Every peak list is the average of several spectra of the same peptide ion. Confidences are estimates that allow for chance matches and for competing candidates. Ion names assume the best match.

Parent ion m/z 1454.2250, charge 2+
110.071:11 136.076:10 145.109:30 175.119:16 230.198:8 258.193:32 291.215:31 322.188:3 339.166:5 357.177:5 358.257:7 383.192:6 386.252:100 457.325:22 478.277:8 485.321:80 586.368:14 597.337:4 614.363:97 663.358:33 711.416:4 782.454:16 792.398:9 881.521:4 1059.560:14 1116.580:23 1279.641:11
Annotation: 175.119 -> y1 +R; 322.188 -> y2 +F; 478.277 -> y4 +GV; 663.358 -> y6 +GQ; 792.398 -> y7 +E; 1059.560 -> y10 +PGI; 1116.580 -> y11 +G; 1279.641 -> y12 +Y; 258.193 -> b1 +[+144.1021]-L; 386.252 -> b2 +Q; 485.321 -> b3 +V; 614.363 -> b4 +E; 711.416 -> b5 +P; 782.454 -> b6 +A; 881.521 -> b7 +V; 597.337 -> b4-NH3; 230.198 -> a1; 358.257 -> a2; 457.325 -> a3; 586.368 -> a4; 339.166 -> QVE-H2O internal; 357.177 -> QVE internal; 383.192 -> PAVD internal; 136.076 -> Y immonium; 145.109 -> cleaved tag
Candidates, best first:
1. [+144.1021]-LQVEPAVDTSGVQC[+57.0215]YGPGIEGQGVFR [0.99]
Formula: C124[13C]3H199N34[15N]O41S; Matched intensity: 93%; Bonds covered: 15 of 25

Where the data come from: organism=Plasmodium falciparum. The experiment used HCD for fragmentation.